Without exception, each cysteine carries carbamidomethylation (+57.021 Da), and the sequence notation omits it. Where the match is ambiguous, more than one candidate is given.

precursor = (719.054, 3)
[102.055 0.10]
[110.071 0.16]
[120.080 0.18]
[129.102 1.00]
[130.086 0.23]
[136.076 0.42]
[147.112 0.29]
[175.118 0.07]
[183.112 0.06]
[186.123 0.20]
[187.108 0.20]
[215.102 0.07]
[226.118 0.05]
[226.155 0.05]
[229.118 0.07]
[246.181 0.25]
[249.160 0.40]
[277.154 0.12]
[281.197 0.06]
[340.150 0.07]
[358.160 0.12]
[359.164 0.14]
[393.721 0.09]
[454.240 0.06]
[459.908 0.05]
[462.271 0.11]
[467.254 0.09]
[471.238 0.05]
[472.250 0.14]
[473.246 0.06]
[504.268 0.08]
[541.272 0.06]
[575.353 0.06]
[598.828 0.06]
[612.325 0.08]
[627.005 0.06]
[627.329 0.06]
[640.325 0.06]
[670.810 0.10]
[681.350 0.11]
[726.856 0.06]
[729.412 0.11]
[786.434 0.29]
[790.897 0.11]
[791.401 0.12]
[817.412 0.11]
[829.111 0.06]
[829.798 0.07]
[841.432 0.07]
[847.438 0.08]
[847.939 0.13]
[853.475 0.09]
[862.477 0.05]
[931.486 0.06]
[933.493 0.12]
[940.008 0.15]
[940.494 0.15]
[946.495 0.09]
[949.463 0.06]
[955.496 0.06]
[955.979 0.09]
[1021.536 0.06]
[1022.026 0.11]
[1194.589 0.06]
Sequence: IYGKLKEENFFGPKEEVK 99%
Theoretical neutral mass: 2154.1361 Da
Share of listed intensity explained: 66%
Bonds covered: 11 of 17
Order not shown by the fragments: G3-K4, E7-F10, P13-K14
Explained peaks: 102.055 Imm-E, 120.080 Imm-F, 129.102 y1-H2O, 130.086 y1-NH3, 136.076 Imm-Y, 147.112 y1, 186.123 int. GK, 226.155 int. PK, 229.118 int. EV, 246.181 y2, 249.160 a2, 277.154 b2, 340.150 int. EEV-H2O, 358.160 int. EEV, 393.721 y7++, 462.271 b4, 467.254 y8++, 504.268 y4, 575.353 b5, 627.005 y16+++, 726.856 y12++, 729.412 y6, 786.434 y7, 790.897 y13++, 791.401 y13++ isotope, 847.438 y14++, 847.939 y14++ isotope, 931.486 y16-NH3++, 933.493 y8, 940.008 y16++, 955.496 b16++, 1021.536 y17++

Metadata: Sample from Homo sapiens. Proteins were cut into peptides with trypsin. Measured on Orbitrap Exploris 240 (HCD).